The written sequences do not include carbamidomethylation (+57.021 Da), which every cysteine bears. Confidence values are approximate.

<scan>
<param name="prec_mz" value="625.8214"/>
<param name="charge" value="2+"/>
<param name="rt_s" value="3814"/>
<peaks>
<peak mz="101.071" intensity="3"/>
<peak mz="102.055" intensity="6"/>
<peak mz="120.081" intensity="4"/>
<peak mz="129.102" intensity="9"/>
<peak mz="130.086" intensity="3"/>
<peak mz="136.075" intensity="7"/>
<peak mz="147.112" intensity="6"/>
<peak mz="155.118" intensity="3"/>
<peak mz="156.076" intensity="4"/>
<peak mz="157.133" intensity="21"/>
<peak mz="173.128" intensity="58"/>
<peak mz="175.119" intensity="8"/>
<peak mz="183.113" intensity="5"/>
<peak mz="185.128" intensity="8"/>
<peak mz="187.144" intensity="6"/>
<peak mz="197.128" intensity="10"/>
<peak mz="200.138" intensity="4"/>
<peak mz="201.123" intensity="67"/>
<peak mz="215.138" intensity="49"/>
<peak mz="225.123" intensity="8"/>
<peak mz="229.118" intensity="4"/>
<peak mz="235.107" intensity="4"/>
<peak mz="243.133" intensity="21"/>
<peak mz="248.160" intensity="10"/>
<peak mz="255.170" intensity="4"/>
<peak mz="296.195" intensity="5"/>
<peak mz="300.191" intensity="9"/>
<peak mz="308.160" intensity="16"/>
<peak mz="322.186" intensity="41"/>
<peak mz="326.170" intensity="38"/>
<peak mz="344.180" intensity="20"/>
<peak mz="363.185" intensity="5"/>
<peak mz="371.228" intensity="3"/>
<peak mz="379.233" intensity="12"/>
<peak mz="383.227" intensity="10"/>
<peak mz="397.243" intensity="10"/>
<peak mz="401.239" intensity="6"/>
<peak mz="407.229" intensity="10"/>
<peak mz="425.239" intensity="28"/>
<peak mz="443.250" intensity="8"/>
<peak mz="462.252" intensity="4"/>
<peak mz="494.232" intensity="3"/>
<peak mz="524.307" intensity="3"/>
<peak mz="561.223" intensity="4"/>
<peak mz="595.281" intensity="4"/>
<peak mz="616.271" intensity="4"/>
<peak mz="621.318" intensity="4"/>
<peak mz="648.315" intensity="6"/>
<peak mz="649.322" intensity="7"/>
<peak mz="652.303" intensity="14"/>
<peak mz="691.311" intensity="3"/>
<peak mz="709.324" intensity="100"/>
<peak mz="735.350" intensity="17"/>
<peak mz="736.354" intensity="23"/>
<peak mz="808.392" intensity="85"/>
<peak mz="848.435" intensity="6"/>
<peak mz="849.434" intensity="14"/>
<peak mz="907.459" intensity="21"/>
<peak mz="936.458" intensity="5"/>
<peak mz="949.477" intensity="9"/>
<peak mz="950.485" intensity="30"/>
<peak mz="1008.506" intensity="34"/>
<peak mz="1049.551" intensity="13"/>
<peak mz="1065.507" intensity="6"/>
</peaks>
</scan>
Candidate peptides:
1. EITVVGGTGDFR | 99%
Formula: C54H87N15O19
Monoisotopic mass: 1249.6303 Da
Bond coverage: 9 of 11
Observed mass: 1249.628 Da
Order not shown by the fragments: E1-I2, G9-D10
Fragment annotation: 102.055 (a1) | 120.081 (imm F) | 173.128 (int TV-CO) | 175.119 (y1) | 183.113 (int TV-H2O) | 201.123 (int TV) | 215.138 (a2) | 225.123 (b2-H2O) | 243.133 (b2) | 300.191 (int TVV) | 322.186 (y2) | 326.170 (b3-H2O) | 344.180 (b3) | 425.239 (b4-H2O) | 443.250 (b4) | 494.232 (y4) | 524.307 (b5-H2O) | 595.281 (y5) | 652.303 (y6) | 691.311 (y7-H2O) | 709.324 (y7) | 808.392 (y8) | 907.459 (y9) | 1008.506 (y10)

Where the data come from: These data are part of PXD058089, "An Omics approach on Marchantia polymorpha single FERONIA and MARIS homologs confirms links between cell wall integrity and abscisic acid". The biological source of the sample is Marchantia polymorpha. Sample conditions: run type: fraction series; material: thallus with rhizoids; pooled conditions: Tak-1, Tak-2, Mpfer-1, Mpmri-1; extract: strong cation exchange fractionation; fraction: SCX fraction 5. Cleavage enzyme: trypsin. Recorded with HCD fragmentation (instrument: Q Exactive Plus).